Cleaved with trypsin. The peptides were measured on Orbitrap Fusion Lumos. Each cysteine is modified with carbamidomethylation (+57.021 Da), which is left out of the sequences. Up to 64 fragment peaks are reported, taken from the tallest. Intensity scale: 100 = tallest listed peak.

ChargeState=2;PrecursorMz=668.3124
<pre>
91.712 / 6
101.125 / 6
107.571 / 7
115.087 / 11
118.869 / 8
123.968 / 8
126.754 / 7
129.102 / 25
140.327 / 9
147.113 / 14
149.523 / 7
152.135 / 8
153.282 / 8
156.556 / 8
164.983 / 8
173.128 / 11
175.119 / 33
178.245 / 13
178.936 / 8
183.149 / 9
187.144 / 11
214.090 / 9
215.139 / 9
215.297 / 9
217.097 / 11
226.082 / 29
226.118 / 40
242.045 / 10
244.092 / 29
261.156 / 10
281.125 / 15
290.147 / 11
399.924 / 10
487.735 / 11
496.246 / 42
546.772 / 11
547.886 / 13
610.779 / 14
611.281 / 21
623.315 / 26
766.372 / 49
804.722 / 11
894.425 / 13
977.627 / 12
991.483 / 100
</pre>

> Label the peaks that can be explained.
y1 at 175.119 | y2 at 290.147 | y5 at 623.315 | y6 at 766.372 | y7 at 894.425 | y8 at 991.483 | y8^2 at 496.246 | y9^2 at 546.772 | b2 at 244.092 | y8-NH3^2 at 487.735 | b2-H2O at 226.082 | internal PQ at 226.118

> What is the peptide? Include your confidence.
ENTPQE(me)SFVDR
Assignment confidence: very likely

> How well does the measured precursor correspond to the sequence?
Calculated m/z: 668.3124; error: 0.0 ppm.

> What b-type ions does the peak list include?
b2.

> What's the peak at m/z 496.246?
The ion at m/z 496.246 is y8^2, corresponding to the last 8 residues (PQESFVDR), charge 2+.

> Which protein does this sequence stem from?
TonB-dependent receptor (CUB97_04060, A0A2M8M8G2), residues 485 to 495 (not unique: other genes encoding it, 12).